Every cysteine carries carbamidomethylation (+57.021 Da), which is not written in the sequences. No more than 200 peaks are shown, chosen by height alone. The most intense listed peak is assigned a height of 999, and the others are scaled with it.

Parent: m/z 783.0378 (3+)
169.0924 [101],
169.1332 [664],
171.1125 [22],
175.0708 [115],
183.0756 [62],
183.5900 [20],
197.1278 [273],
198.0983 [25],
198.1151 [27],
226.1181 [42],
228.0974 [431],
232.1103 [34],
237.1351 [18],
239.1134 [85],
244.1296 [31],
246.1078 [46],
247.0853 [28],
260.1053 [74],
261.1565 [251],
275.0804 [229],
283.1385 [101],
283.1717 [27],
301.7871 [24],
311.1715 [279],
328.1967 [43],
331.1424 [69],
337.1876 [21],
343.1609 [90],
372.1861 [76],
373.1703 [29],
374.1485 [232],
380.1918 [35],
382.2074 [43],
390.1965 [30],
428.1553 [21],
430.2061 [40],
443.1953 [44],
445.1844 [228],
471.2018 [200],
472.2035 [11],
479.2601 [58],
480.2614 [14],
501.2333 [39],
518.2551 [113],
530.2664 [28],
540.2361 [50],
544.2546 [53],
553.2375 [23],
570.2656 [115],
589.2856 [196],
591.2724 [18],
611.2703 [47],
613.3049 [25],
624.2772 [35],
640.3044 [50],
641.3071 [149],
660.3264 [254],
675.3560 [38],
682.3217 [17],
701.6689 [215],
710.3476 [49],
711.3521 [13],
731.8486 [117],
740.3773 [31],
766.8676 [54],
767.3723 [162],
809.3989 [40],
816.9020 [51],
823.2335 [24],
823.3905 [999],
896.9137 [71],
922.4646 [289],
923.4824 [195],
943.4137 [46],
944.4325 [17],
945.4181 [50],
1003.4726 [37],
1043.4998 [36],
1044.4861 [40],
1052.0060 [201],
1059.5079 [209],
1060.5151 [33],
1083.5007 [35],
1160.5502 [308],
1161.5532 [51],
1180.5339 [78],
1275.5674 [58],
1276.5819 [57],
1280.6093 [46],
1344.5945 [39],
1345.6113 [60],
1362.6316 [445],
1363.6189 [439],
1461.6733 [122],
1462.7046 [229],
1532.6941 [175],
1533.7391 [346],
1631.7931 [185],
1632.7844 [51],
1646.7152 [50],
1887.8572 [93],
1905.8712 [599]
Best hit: SSAPVNCVAVSDTHVYAAQENK
Conf.: 99%
Precursor mass error: +0.2 ppm; Intensity explained: 68%; Cleavages seen: 18 of 21; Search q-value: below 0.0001; From protein: Pre-rRNA-processing protein IPI3 (SMACR_01251, A0A8S8ZHH3); Residues: 45-66; Neutral mass: 2346.092 Da
Fragment ions:
  169.13 PV-CO internal
  171.11 VA internal
  175.07 b2
  197.13 PV internal
  228.10 b3-H2O
  232.11 CV-CO internal
  237.14 HV internal
  239.11 TH internal
  244.13 y2-NH3
  246.11 b3
  247.09 NC-CO internal
  260.11 CV internal
  261.16 y2
  275.08 NC internal
  311.17 PVN internal
  331.14 CVA internal
  343.16 b4
  372.19 y3-H2O
  373.17 y3-NH3
  374.15 VNC internal
  382.21 APVN internal
  390.20 y3
  445.18 NCVA internal
  471.20 PVNC internal
  472.20 PVNC internal isotope
  501.23 y4-NH3
  518.26 y4
  530.27 y9++
  570.27 PVNCV internal
  589.29 y5
  641.31 PVNCVA internal
  660.33 y6
  766.87 y14++
  823.39 y7
  922.46 y8
  944.43 y17-H2O++
  1059.51 y9
  1060.52 y9 isotope
  1160.55 y10
  1161.55 y10 isotope
  1275.57 y11
  1276.58 y11 isotope
  1344.59 y12-H2O
  1345.61 y12-NH3
  1362.63 y12
  1461.67 y13
  1631.79 y15
  1632.78 y15 isotope
  1887.86 y17-H2O
  1905.87 y17

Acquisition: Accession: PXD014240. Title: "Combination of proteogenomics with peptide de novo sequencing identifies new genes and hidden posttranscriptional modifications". The sample material stems from Sordaria macrospora. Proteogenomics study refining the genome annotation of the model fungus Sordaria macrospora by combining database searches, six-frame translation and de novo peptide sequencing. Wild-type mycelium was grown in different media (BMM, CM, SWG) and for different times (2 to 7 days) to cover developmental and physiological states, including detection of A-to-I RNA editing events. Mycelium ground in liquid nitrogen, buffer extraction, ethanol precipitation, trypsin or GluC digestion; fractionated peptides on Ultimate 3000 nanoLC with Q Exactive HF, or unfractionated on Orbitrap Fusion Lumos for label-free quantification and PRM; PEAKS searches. Protein cleavage by trypsin.